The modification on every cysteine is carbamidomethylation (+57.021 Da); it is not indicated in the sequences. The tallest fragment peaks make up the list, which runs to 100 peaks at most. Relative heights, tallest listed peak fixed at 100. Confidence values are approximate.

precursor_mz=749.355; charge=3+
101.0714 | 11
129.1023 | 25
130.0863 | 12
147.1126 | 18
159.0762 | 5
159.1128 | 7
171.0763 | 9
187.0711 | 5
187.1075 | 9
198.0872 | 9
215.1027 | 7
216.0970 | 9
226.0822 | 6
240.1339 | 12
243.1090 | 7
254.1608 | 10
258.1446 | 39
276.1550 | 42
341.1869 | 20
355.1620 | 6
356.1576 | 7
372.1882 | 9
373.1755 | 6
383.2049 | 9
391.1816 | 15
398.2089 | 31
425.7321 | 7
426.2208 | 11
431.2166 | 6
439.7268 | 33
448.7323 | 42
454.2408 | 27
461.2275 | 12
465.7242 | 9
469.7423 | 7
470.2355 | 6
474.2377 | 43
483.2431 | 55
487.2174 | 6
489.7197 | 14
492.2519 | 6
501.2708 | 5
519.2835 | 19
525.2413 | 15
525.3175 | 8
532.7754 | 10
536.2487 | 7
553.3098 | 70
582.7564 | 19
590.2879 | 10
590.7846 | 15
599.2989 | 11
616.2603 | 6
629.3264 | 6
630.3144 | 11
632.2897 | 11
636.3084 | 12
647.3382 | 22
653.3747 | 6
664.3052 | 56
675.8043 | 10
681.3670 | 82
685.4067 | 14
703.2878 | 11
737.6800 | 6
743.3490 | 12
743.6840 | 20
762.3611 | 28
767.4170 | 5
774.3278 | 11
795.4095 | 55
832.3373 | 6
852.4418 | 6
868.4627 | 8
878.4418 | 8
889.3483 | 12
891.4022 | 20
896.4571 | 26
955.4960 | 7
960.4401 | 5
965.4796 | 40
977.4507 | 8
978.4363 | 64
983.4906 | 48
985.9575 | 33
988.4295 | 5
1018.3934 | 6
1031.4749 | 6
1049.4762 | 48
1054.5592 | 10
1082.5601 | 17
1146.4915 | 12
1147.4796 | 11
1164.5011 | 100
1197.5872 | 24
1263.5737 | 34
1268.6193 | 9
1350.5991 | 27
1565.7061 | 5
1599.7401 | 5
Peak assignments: 147.1126 y1 +K, 276.1550 y2 +E, 391.1816 y3 +D, 519.2835 y4 +K, 647.3382 y5 +Q, 762.3611 y6 +D, 891.4022 y7 +E, 978.4363 y8 +S, 489.7197 y8^2, 1049.4762 y9 +A, 525.2413 y9^2, 1164.5011 y10 +D, 582.7564 y10^2, 1263.5737 y11 +V, 632.2897 y11^2, 1350.5991 y12 +S, 675.8043 y12^2, 1565.7061 y14 +NT, 254.1608 b2 +RP, 383.2049 b3 +E, 454.2408 b4 +A, 553.3098 b5 +V, 681.3670 b6 +Q, 341.1869 b6^2, 795.4095 b7 +N, 398.2089 b7^2, 896.4571 b8 +T, 448.7323 b8^2, 983.4906 b9 +S, 492.2519 b9^2, 1082.5601 b10 +V, 1197.5872 b11 +D, 599.2989 b11^2, 1268.6193 b12 +A, 1599.7401 b15 +SED, 985.9575 b18^2 +QKD, 129.1023 y1-H2O, 130.0863 y1-NH3, 258.1446 y2-H2O, 373.1755 y3-H2O, 501.2708 y4-H2O, 629.3264 y5-H2O, 630.3144 y5-NH3, 1031.4749 y9-H2O, 1146.4915 y10-H2O, 1147.4796 y10-NH3, 988.4295 y18-NH3^2, 878.4418 b8-H2O, 439.7268 b8-H2O^2, 965.4796 b9-H2O, 483.2431 b9-H2O^2, 532.7754 b10-H2O^2, 590.2879 b11-H2O^2, 590.7846 b11-NH3^2, 977.4507 b18-NH3^2, 525.3175 a5, 653.3747 a6, 767.4170 a7, 868.4627 a8, 955.4960 a9, 1054.5592 a10, 743.3490 p-H2O^3, 743.6840 p-NH3^3, 159.0762 internal AS, 159.1128 internal SV-CO, 187.0711 internal DA, 187.1075 internal SV, 198.0872 internal NT-H2O, 215.1027 internal VD, 216.0970 internal NT, 243.1090 internal QN, 372.1882 internal DQK, 487.2174 internal DQKD, 101.0714 Imm-Q
Plausible peptides:
1. RPEAVQNTSVDASEDQKDEK	high
Modified residues: none
Chemical formula: C90H148N28O39
Bonds covered: 18 of 19
Order not shown by the fragments: R1-P2

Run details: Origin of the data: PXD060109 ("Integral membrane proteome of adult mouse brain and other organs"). The sample was taken from Mus musculus. Sample conditions: genotype: wild type; material: forebrain; extract: integral membrane fraction (carbonate-extracted); time: adult. The proteins underwent trypsin digestion.